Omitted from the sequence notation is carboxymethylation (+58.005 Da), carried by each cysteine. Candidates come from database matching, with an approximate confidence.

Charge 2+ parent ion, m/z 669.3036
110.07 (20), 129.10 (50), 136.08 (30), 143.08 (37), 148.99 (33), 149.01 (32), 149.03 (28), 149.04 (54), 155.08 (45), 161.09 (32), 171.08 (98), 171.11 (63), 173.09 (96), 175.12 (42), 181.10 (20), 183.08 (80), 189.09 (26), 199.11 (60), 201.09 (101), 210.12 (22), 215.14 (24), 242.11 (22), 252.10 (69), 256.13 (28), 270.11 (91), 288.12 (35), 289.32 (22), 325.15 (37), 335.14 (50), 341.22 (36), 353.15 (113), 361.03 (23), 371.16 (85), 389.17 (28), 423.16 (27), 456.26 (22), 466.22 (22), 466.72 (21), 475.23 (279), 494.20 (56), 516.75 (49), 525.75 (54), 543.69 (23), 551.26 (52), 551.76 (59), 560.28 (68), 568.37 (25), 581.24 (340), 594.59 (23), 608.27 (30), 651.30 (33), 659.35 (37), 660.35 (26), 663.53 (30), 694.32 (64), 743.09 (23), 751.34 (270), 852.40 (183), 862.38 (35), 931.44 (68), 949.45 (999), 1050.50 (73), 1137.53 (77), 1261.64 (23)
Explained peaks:
| m/z | ion |
|---|---|
| 175.12 | y1 +R |
| 423.16 | y3 +SC |
| 494.20 | y4 +A |
| 581.24 | y5 +S |
| 694.32 | y6 +I |
| 751.34 | y7 +G |
| 852.40 | y8 +T |
| 949.45 | y9 +P |
| 475.23 | y9(2+) |
| 1050.50 | y10 +T |
| 525.75 | y10(2+) |
| 1137.53 | y11 +S |
| 201.09 | b2 +EA |
| 288.12 | b3 +S |
| 389.17 | b4 +T |
| 931.44 | y9-18 |
| 466.22 | y9-18(2+) |
| 466.72 | y9-17(2+) |
| 516.75 | y10-18(2+) |
| 183.08 | b2-18 |
| 270.11 | b3-18 |
| 371.16 | b4-18 |
| 173.09 | a2 |
| 161.09 | internal ST-28 |
| 171.08 | internal ST-18 |
| 171.11 | internal GI |
| 181.10 | internal TP-18 |
| 189.09 | internal ST |
| 199.11 | internal TP |
| 256.13 | internal PTG |
Possible sequences:
- EASTPTGISASCR 99%
Theoretical neutral mass: 1336.5929 Da
Mass error: -0.2 ppm
Matched intensity: 73%
Cleavages seen: 10 of 12
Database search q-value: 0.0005
Protein match: Lamina-associated polypeptide 2, isoforms beta/gamma (TMPO, P42167)
Residues: 352-364
Observed mass: 1336.593 Da
Order not fixed by the main ion series: E1-A2, S11-C12

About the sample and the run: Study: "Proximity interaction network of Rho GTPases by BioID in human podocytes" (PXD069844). The sample was sourced from Homo sapiens. The sample: material: immortalized podocytes, streptavidin pulldown; treatment: BioID bait Rac1; genotype: wild type. Proteolytic enzyme: trypsin. The experiment used Orbitrap Fusion as its mass spectrometer.